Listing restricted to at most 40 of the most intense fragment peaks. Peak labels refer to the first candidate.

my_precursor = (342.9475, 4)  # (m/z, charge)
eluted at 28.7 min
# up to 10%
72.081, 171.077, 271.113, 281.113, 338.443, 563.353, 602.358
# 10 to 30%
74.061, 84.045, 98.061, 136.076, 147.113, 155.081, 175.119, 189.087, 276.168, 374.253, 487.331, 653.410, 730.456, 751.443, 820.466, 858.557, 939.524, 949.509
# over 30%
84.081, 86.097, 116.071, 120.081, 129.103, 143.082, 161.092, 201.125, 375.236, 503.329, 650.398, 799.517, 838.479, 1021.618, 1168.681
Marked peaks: y1 at 175.119, y3 at 374.253, y4 at 487.331, y5 at 602.358, y6 at 730.456, y7 at 858.557, y8 at 1021.618, y9 at 1168.681, precursor-H2O^4+ at 338.443, imm E-H2O at 84.045, imm K-NH3 at 84.081, imm L/I at 86.097, imm F at 120.081, imm Y at 136.076
Possible identities:
- EAFYKKDLAKR: confident, 99%
Modified residues: none; Theoretical neutral mass: 1367.7561 Da; Precursor mass error: +3.5 ppm; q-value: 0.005; Neutral mass: 1367.761 Da; Order not shown by the fragments: E1-A2, A9-K10
Apparently also in the isolation window: STSTFKVTR, charge 3, m/z 342.86; its peaks: b2 at 189.087, y2 at 276.168, y3 at 375.236, y4 at 503.329, y5 at 650.398, y6 at 751.443, y7 at 838.479, y8 at 939.524

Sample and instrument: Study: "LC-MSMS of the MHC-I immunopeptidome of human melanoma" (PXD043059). The sample material stems from Homo sapiens. The sample: extract: MHC class I immunoprecipitated peptides. Protease treatment was omitted before the peptides were measured. Which instrument? orbitrap.